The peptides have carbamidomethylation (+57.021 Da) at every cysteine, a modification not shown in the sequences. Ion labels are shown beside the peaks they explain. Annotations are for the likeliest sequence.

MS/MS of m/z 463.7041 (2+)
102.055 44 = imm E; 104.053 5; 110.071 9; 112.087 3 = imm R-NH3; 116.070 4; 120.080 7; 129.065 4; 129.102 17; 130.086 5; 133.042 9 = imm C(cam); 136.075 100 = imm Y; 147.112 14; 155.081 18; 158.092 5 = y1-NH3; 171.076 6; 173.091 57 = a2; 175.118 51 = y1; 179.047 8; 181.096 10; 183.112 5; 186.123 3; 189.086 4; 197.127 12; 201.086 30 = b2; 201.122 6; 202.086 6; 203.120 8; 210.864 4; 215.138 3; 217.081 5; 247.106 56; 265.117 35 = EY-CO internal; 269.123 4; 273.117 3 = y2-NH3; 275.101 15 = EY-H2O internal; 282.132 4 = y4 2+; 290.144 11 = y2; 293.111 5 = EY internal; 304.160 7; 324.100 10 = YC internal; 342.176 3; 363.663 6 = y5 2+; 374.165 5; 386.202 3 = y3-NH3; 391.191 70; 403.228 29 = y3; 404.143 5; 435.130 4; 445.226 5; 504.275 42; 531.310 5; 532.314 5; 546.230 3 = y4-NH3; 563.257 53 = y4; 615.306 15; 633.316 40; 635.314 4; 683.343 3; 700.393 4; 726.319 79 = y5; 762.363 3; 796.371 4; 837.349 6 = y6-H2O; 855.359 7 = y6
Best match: AEYCIDR, probability 99%
Mods: only the fixed ones
Calculated monoisotopic mass: 925.3964 Da
Explained intensity: 56%
Cleavages seen: 6 of 6
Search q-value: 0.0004
From protein: Spectrin alpha chain, non-erythrocytic 1-like (LOC116308157, A0A6P8J9G7)
Specificity: one end was not made by the enzyme

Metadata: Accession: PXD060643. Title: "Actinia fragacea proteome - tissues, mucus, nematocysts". The sample under study is from Actinia fragacea. The sample: extract: SDT buffer protein extract, trypsin digest. The peptides come from proteins digested with trypsin. These are HCD spectra acquired on Q Exactive HF.